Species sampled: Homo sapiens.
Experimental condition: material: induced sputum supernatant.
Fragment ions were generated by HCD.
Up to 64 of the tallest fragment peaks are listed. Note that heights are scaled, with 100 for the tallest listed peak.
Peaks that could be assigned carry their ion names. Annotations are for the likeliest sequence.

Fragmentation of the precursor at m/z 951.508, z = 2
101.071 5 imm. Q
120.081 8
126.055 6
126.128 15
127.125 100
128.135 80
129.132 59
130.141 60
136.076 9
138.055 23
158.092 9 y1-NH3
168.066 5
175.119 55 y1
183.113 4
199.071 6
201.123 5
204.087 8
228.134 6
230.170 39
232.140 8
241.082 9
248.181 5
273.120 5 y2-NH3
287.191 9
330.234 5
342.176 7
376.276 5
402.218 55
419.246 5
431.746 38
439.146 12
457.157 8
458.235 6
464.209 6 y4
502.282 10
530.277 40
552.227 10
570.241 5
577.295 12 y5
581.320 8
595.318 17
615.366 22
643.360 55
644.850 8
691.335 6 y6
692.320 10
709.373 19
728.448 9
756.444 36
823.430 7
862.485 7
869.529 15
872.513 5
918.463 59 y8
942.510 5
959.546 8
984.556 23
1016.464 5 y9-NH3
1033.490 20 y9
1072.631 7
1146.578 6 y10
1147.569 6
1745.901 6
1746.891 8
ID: TKGDQLILN[Deamidated]LNNISSDR, highly likely, 85%; anything else, less likely, 15%
Molecular formula: C79H136N24O30; Bonds covered: 7 of 16; Taxon: Homo sapiens; Precursor neutral mass: 1901.001 Da